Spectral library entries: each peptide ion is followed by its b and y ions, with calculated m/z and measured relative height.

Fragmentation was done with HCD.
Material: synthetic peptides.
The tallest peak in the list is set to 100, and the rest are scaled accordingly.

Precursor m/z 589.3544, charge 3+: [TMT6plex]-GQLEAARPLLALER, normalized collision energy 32
175.119,72 [y1];
406.255,11 [y7(2+)];
415.250,6 [b2];
478.280,61 [b7(2+)];
484.306,6 [y8(2+)];
488.283,6 [y4];
519.825,11 [y9(2+)];
528.334,11 [b3];
555.343,67 [y10(2+)];
583.348,22 [b9(2+)];
601.367,11 [y5];
639.890,11 [b10(2+)];
657.377,44 [b4];
675.409,39 [b11(2+)];
676.406,11 [y12(2+)];
728.414,17 [b5];
731.951,39 [b12(2+)];
796.472,100 [b13(2+)];
799.451,6 [b6];
811.504,67 [y7]

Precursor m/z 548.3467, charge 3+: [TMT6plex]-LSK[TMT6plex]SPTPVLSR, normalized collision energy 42
175.119,84 [y1];
262.151,16 [y2];
343.254,29 [b1];
375.235,10 [y3];
394.276,23 [b3(2+)];
430.286,13 [b2];
437.792,56 [b4(2+)];
474.303,4 [y4];
486.318,3 [b5(2+)];
536.842,100 [b6(2+)];
571.356,35 [y5];
585.368,5 [b7(2+)];
607.377,4 [y9(2+)];
634.903,26 [b8(2+)];
650.893,18 [y10(2+)];
672.404,3 [y6];
691.445,5 [b9(2+)];
734.961,8 [b10(2+)];
769.457,21 [y7];
856.489,13 [y8];
874.576,2 [b4];
1072.677,2 [b6];
1300.779,1 [y10]

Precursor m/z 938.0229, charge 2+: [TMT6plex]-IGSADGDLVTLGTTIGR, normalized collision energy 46
175.119,40 [y1];
232.140,13 [y2];
343.254,34 [b1];
345.224,12 [y3];
400.276,20 [b2];
446.272,9 [y4];
487.308,22 [b3];
547.320,4 [y5];
558.345,13 [b4];
604.341,9 [y6];
673.372,30 [b5];
717.425,7 [y7];
730.393,7 [b6];
818.473,5 [y8];
845.420,100 [b7];
917.541,3 [y9];
958.504,25 [b8];
1030.625,16 [y10];
1057.573,6 [b9];
1145.652,1 [y11];
1158.620,6 [b10];
1202.674,9 [y12];
1532.792,1 [y16]

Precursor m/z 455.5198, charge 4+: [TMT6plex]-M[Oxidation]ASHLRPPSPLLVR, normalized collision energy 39
175.119,61 [y1];
274.187,25 [y2];
299.208,14 [y5(2+)];
314.511,7 [b6(3+)];
336.670,6 [b4(2+)];
346.862,19 [b7(3+)];
377.206,18 [b1];
379.213,6 [b8(3+)];
387.271,100 [y3];
391.250,2 [y7(2+)];
408.224,6 [b9(3+)];
428.935,12 [y11(3+)];
439.777,19 [y8(2+)];
448.243,14 [b2];
500.355,69 [y4];
517.827,19 [y9(2+)];
535.275,11 [b3];
574.369,45 [y10(2+)];
597.408,61 [y5];
611.832,22 [b9(2+)];
642.899,16 [y11(2+)];
672.334,2 [b4];
684.440,8 [y6];
686.415,3 [y12(2+)];
716.900,4 [b11(2+)];
721.933,3 [y13(2+)];
781.493,6 [y7];
878.546,26 [y8]

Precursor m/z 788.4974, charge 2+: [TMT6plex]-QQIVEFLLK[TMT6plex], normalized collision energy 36
358.229,88 [b1];
375.260,6 [y4(2+)];
376.276,100 [y1];
486.287,97 [b2];
489.360,55 [y2];
599.371,76 [b3];
602.444,37 [y3];
698.440,60 [b4];
749.512,45 [y4];
827.482,72 [b5];
878.555,51 [y5];
974.551,59 [b6];
977.623,63 [y6];
1087.635,51 [b7];
1090.707,30 [y7];
1200.719,30 [b8];
1218.766,33 [y8]

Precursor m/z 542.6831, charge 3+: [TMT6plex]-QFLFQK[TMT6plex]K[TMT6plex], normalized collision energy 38
120.081,9 [immonium F];
358.229,75 [b1];
367.270,10 [y2(2+)];
376.276,64 [y1];
431.300,14 [y3(2+)];
504.834,33 [y4(2+)];
505.297,40 [b2];
561.376,40 [y5(2+)];
618.381,31 [b3];
625.887,16 [b6(2+)];
634.910,100 [y6(2+)];
733.534,9 [y2];
765.450,12 [b4];
861.592,8 [y3];
893.508,8 [b5];
1008.661,8 [y4];
1121.745,3 [y5];
1268.813,5 [y6]

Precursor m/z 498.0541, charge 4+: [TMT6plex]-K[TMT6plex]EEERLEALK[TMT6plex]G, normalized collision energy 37
294.218,14 [b1(2+)];
358.739,30 [b2(2+)];
377.557,35 [b5(3+)];
415.252,4 [b6(3+)];
423.260,41 [b3(2+)];
433.297,100 [y2];
458.266,41 [b7(3+)];
481.945,7 [b8(3+)];
487.782,42 [b4(2+)];
508.327,26 [y7(2+)];
519.640,12 [b9(3+)];
546.381,49 [y3];
565.832,6 [b5(2+)];
572.848,55 [y8(2+)];
617.418,57 [y4];
622.374,8 [b6(2+)];
637.369,16 [y9(2+)];
686.895,16 [b7(2+)];
701.891,11 [y10(2+)];
722.414,21 [b8(2+)];
746.461,17 [y5];
778.956,17 [b9(2+)];
859.545,15 [y6]

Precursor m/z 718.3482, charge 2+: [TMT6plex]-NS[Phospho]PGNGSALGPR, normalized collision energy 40
175.119,59 [y1];
272.172,12 [y2];
329.193,14 [y3];
344.213,47 [b1];
442.277,7 [y4];
511.211,11 [b2];
513.314,5 [y5];
600.346,4 [y6];
657.368,15 [y7];
771.411,8 [y8];
828.432,8 [y9];
925.485,100 [y10]

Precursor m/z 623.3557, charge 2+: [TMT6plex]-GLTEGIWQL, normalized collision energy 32
132.102,2 [y1];
260.160,11 [y2];
400.276,3 [b2];
446.240,5 [y3];
501.323,4 [b3];
630.366,7 [b4];
687.387,48 [b5];
800.472,100 [b6];
986.551,22 [b7];
1114.609,2 [b8]

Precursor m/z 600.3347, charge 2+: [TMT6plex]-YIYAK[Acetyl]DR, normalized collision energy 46
175.119,100 [y1];
290.146,14 [y2];
393.234,73 [b1];
460.251,7 [y3];
506.318,50 [b2];
531.289,6 [y4];
669.381,26 [b3];
694.352,8 [y5];
740.418,7 [b4];
807.436,5 [y6]

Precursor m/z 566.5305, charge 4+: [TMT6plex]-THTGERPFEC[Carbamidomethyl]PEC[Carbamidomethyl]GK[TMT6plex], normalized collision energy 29
217.152,2 [y2(2+)];
234.642,3 [b2(2+)];
285.166,4 [b3(2+)];
297.168,15 [y3(2+)];
331.218,3 [b1];
376.276,16 [y1];
410.215,24 [y5(2+)];
428.889,6 [b9(3+)];
433.297,72 [y2];
456.248,6 [b6(2+)];
468.277,6 [b2];
482.233,31 [b10(3+)];
490.231,2 [y6(2+)];
557.598,2 [b12(3+)];
569.324,2 [b3];
578.309,5 [b8(2+)];
593.328,94 [y3];
642.830,45 [b9(2+)];
722.370,17 [y4];
722.846,100 [b10(2+)];
819.423,11 [y5];
835.893,41 [b12(2+)];
898.419,3 [y13(2+)]

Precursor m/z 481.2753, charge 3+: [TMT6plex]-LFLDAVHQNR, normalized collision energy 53
175.119,31 [y1];
277.643,8 [y4(2+)];
289.162,13 [y2];
343.254,100 [b1];
417.220,28 [y3];
490.323,62 [b2];
554.279,15 [y4];
603.407,12 [b3];
653.348,2 [y5];
718.434,47 [b4];
724.385,2 [y6];
789.471,2 [b5]